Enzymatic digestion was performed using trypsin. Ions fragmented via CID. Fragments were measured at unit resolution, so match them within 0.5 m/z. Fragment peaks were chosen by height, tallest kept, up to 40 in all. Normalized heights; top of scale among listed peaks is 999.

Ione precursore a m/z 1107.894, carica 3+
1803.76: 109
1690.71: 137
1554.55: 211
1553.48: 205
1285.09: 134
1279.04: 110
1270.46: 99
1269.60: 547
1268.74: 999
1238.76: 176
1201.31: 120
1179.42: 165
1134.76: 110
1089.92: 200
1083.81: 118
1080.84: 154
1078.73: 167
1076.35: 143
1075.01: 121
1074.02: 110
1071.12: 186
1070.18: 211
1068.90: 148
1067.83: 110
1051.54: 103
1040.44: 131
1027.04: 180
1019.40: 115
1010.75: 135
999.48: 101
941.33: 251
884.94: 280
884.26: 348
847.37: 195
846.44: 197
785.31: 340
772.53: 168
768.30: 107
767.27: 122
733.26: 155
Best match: PGEATETVPATEQELPQPQAETAVLPMSSALK at M+1
Estimated probability: 0.40
Alternative assignments: PGEATETVPATEQELPQPQ[Deamidated]AETAVLPMSSALK (prob. 0.15); anything else (prob. 0.45)
The 1 Da shift has two readings: isotope or deamidation.
Neutral mass: 3320.660 Da (M+1 peak)
Fragment assignments (top candidate):
y7 733.26
b8-H2O 767.27
b8 785.31
y8 846.44
y17++ 884.26
y18++ 941.33
y10-NH3 999.48
y24++ 1268.74
b15 1553.48
b15 iso1 1554.55